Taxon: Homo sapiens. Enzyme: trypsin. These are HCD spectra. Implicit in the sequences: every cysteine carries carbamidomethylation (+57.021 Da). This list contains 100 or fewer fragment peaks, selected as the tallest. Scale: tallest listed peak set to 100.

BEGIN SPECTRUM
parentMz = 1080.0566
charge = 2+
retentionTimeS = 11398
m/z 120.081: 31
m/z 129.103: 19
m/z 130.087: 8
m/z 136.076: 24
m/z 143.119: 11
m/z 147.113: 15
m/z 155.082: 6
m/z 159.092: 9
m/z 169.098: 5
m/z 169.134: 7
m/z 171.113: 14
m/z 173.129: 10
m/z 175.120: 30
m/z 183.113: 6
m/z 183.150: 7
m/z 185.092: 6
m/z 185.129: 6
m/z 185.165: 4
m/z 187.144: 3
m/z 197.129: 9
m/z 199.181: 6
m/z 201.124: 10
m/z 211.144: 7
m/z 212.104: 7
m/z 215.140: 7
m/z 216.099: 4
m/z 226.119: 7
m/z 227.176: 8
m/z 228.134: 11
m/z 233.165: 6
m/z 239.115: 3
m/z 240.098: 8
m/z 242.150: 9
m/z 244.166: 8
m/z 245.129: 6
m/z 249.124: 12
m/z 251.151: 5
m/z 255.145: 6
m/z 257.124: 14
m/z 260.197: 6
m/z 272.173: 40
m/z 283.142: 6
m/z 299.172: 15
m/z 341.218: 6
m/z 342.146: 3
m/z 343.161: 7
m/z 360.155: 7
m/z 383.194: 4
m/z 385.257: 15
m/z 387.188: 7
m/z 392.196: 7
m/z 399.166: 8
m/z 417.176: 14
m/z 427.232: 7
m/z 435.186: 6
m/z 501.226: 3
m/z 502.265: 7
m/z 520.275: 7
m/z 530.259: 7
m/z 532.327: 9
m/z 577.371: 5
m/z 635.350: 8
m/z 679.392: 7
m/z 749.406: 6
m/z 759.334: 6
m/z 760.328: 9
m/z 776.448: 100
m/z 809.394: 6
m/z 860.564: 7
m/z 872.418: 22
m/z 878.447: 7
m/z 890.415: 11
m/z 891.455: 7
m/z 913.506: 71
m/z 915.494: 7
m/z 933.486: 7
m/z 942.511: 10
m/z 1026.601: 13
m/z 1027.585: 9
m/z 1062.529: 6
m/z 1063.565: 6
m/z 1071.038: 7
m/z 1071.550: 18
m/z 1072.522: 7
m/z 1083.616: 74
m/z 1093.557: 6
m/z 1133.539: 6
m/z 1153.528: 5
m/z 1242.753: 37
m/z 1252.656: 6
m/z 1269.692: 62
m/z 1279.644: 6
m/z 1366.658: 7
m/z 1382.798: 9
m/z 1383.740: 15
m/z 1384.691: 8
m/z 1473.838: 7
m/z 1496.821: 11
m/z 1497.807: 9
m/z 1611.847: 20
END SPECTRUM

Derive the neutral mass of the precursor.
By the relation M = (m/z − 1.00728) × 2, M is 2158.099 Da.

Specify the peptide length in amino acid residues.
The peptide is 18 residues long.

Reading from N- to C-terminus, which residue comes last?
R (arginine).

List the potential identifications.
1. EFTGIDNLWGIHPFFIPR	99%

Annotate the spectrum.
120.081: Imm-F, 143.119: internal GI-CO, 159.092: Imm-W, 171.113: internal GI, 175.120: y1, 183.150: internal IP-CO, 211.144: internal IP, 228.134: internal NL, 245.129: internal PF, 249.124: a2, 251.151: internal IH, 255.145: y2-NH3, 272.173: y2, 343.161: internal IDN, 360.155: b3-H2O, 385.257: y3, 387.188: internal TGID, 392.196: internal PFF, 417.176: b4-H2O, 435.186: b4, 530.259: b5-H2O, 532.327: y4, 635.350: y10++, 679.392: y5, 759.334: b7-H2O, 776.448: y6, 872.418: b8-H2O, 913.506: y7, 933.486: y16-NH3++, 1026.601: y8, 1071.550: parent-NH3++, 1083.616: y9, 1133.539: b10, 1252.656: y10-NH3, 1269.692: y10, 1366.658: b12-NH3, 1496.821: y12, 1611.847: y13

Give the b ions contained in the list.
b4 and b10.

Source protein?
Midasin (MDN1, Q9NU22), residues 1696 to 1713.

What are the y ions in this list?
y1, y2, y3, y4, y5, y6, y7, y8, y9, y10, y12 and y13.